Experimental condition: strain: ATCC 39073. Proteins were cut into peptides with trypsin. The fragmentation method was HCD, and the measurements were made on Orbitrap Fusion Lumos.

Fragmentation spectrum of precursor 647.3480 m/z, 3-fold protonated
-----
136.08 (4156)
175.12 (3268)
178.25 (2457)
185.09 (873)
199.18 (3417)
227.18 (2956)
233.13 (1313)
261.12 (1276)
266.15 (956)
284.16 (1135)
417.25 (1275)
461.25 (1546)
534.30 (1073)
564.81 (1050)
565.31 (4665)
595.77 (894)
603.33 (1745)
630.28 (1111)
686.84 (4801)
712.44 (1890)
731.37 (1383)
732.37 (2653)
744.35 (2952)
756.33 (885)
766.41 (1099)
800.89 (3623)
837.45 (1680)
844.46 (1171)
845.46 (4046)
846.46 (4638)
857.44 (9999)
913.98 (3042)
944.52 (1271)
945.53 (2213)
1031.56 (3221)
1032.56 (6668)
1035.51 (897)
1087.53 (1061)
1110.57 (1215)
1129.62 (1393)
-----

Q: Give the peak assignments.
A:
m/z 175.12: y1
m/z 199.18: a2
m/z 227.18: b2
m/z 417.25: y3
m/z 686.84: y11^2
m/z 744.35: y12^2
m/z 800.89: y13^2
m/z 857.44: y14^2
m/z 913.98: y15^2
m/z 1087.53: y9

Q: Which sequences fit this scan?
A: ILLIDERPEEVTDIER (prob. 99%)

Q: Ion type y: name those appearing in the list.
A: y1, y3, y9, y11, y12, y13, y14 and y15.